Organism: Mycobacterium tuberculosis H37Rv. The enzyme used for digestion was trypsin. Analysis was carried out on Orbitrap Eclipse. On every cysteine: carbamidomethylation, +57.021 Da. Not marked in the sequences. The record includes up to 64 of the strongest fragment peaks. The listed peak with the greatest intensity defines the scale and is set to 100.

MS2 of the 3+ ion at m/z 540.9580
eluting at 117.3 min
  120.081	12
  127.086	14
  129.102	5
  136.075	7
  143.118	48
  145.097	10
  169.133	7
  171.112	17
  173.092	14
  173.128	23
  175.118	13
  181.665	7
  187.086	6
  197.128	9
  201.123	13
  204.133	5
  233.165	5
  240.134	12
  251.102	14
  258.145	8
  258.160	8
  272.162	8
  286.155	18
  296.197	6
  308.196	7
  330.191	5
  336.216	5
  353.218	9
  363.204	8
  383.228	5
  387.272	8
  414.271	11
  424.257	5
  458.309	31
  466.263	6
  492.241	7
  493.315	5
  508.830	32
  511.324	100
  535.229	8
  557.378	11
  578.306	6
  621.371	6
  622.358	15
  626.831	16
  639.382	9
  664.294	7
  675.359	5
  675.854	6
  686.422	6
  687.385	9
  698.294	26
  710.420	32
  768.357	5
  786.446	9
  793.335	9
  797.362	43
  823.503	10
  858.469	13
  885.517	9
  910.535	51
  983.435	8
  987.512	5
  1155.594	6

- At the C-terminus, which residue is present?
  Arginine (R)

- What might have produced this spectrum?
  TAVPPPAEGDEVAVLR - confident, 99%

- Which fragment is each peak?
  a2: 145.097
b2: 173.092
y1: 175.118
b3: 272.162
y3: 387.272
y4: 458.309
b5: 466.263
y5: 557.378
y11^2: 578.306
y12^2: 626.831
y13^2: 675.359
y6: 686.422
y8: 858.469
y9: 987.512
y11: 1155.594
Probably mixed in: AVSLAQPPLGK, charge 2, m/z 540.83; its peaks: b2 171.112, y2 204.133, b3 258.145, y4 414.271, y5 511.324, y6 639.382, y7 710.420, y8 823.503, y9 910.535